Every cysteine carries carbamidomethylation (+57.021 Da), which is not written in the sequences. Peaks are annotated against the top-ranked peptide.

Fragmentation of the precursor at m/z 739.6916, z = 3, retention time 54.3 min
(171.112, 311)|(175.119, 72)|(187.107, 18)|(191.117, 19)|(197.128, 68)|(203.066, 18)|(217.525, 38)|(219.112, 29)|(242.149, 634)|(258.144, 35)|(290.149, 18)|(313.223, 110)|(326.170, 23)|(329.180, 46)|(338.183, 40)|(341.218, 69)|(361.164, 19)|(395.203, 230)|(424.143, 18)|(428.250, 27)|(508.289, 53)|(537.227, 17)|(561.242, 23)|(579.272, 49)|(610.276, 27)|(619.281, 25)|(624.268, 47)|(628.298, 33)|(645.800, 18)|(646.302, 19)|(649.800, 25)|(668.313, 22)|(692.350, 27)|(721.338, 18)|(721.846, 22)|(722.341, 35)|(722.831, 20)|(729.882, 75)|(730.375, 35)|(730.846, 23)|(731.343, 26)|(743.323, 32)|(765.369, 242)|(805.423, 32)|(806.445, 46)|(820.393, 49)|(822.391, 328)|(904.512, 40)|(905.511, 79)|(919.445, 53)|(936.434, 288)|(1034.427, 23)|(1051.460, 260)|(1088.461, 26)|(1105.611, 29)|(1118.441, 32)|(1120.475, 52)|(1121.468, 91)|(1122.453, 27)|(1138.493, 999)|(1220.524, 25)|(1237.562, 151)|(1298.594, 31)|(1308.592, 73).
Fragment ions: 919.445 b9; 820.393 b8; 624.268 b6; 628.298 y5; 743.323 y6; 1298.594 y11; 1088.461 y9; 649.800 y11^2; 361.164 b7^2
Top hit: GSQHDVPVVPLDMVDHQTDK
Match confidence: 90%
Mass error: -0.1 ppm
Share of listed intensity explained: 6%
Bonds covered: 7 of 19
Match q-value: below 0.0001
Measured neutral mass: 2216.053 Da
Order not fixed by the main ion series: G1-V6, P10-L11, D12-V14, H16-K20
Probable second peptide in the scan: GLAVSDNGPCLGYR, charge 2, m/z 739.86; its peaks: 171.112 b2; 175.119 y1; 242.149 b3; 341.218 b4; 395.203 y3; 668.313 y5; 765.369 y6; 822.391 y7; 1051.460 y9; 1308.592 y12

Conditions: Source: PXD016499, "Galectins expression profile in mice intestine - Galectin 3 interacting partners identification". The biological material was derived from Mus musculus. Conditions of this sample: strain: C57BL/6; material: jejunum enterocytes. The peptides come from proteins digested with trypsin. MS2 fragmentation method: HCD.